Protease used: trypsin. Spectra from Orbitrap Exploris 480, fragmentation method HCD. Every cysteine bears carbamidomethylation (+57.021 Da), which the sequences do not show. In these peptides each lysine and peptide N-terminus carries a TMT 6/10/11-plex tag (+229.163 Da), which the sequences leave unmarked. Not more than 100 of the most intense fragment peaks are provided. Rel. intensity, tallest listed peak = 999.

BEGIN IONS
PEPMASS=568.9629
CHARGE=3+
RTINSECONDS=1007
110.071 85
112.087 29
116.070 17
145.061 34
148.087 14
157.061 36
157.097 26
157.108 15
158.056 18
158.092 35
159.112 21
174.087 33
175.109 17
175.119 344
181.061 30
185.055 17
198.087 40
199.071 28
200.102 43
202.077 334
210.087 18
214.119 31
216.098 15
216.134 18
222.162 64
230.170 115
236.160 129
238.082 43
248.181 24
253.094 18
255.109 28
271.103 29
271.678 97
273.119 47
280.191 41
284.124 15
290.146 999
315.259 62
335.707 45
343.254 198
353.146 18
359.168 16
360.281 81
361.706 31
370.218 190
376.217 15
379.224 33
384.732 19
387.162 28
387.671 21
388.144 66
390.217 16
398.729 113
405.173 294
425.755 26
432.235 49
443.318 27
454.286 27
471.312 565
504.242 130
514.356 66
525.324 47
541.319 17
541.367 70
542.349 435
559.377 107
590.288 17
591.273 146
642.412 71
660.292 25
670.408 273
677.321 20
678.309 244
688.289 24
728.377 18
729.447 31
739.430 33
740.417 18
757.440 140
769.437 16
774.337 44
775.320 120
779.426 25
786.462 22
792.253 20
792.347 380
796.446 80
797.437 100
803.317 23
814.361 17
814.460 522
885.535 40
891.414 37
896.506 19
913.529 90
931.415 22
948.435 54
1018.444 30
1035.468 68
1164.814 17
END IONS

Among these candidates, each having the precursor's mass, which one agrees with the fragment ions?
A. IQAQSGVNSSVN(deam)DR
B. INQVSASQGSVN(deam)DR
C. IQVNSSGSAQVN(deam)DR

The peptide is IQAQSGVNSSVN(deam)DR (A).

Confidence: 99%
Annotated peaks:
m/z 175.119: y1
m/z 290.146: y2
m/z 405.173: y3
m/z 504.242: y4
m/z 591.273: y5
m/z 678.309: y6
m/z 792.347: y7
m/z 891.414: y8
m/z 948.435: y9
m/z 1035.468: y10
m/z 343.254: b1
m/z 471.312: b2
m/z 542.349: b3
m/z 670.408: b4
m/z 757.440: b5
m/z 814.460: b6
m/z 913.529: b7
m/z 157.108: y1-H2O
m/z 158.092: y1-NH3
m/z 273.119: y2-NH3
m/z 387.162: y3-H2O
m/z 388.144: y3-NH3
m/z 660.292: y6-H2O
m/z 774.337: y7-H2O
m/z 775.320: y7-NH3
m/z 387.671: y7-H2O++
m/z 931.415: y9-NH3
m/z 1018.444: y10-NH3
m/z 454.286: b2-NH3
m/z 525.324: b3-NH3
m/z 739.430: b5-H2O
m/z 740.417: b5-NH3
m/z 796.446: b6-H2O
m/z 797.437: b6-NH3
m/z 896.506: b7-NH3
m/z 315.259: a1
m/z 443.318: a2
m/z 514.356: a3
m/z 642.412: a4
m/z 729.447: a5
m/z 786.462: a6
m/z 885.535: a7
m/z 145.061: internal-SG
m/z 157.097: internal-GV
m/z 198.087: internal-QS-H2O
m/z 200.102: internal-QA
m/z 214.119: internal-VN
m/z 216.098: internal-QS
m/z 112.087: Imm-R-NH3
m/z 230.170: cleaved tag